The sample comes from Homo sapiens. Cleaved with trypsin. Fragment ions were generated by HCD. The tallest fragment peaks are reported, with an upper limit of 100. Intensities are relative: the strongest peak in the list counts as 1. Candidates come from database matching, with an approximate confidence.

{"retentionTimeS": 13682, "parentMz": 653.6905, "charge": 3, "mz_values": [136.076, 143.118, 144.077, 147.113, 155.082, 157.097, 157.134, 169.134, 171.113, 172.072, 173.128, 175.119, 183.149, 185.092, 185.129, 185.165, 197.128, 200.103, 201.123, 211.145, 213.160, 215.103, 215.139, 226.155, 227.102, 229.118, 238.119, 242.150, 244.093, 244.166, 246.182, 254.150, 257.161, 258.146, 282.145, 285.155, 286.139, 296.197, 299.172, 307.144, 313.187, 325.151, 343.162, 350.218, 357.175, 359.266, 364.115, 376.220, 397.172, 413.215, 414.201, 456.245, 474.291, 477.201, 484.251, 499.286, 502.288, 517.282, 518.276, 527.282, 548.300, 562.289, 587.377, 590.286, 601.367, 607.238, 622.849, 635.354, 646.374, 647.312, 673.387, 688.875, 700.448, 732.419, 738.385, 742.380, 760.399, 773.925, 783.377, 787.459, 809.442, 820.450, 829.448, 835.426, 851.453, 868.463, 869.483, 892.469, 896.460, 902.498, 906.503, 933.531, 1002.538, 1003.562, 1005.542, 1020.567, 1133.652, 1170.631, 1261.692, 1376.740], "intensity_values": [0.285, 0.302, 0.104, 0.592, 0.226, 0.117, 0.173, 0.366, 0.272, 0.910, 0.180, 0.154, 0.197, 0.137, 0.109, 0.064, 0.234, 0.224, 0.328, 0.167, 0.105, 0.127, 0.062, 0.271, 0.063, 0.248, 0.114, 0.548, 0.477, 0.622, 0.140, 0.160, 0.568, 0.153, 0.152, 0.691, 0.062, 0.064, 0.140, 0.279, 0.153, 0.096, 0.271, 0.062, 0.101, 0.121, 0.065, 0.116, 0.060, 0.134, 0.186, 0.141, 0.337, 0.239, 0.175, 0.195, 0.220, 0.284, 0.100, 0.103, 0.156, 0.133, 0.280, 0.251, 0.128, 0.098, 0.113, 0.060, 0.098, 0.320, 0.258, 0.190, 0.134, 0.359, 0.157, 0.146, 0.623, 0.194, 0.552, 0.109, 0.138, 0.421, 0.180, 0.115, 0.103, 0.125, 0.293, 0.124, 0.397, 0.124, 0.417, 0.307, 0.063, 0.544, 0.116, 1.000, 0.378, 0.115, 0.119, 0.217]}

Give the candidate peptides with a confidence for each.
[+43.0058]-GALQAVDQLSLFRPLC[+57.0215]K - high

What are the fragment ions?
* 1020.567 = y8
* 172.072 = b2
* 285.155 = b3
* 147.113 = y1
* 257.161 = a3
* 820.450 = y6
* 1133.652 = y9
* 933.531 = y7
* 517.282 = y4
* 307.144 = y2
* 343.162 = VDQ internal
* 673.387 = y5
* 1376.740 = y11
* 773.925 = y13++
* 688.875 = y11++
* 414.201 = QAVD internal
* 829.448 = y14-NH3++
* 484.251 = b5
* 313.187 = ALQ internal
* 456.245 = VDQL internal
* 299.172 = QAV internal
* 413.215 = b4
* 622.849 = y10-NH3++
* 144.077 = a2
* 357.175 = DQL internal
* 286.139 = AVD internal

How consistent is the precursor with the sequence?
Taking 653.6875 as the calculated m/z, the error equals +4.5 ppm.

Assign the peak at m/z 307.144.
m/z 307.144 is due to y2, that is, the last 2 residues (CK), charge 1+.

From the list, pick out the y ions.
y1, y2, y4, y5, y6, y7, y8, y9, y11 and y13.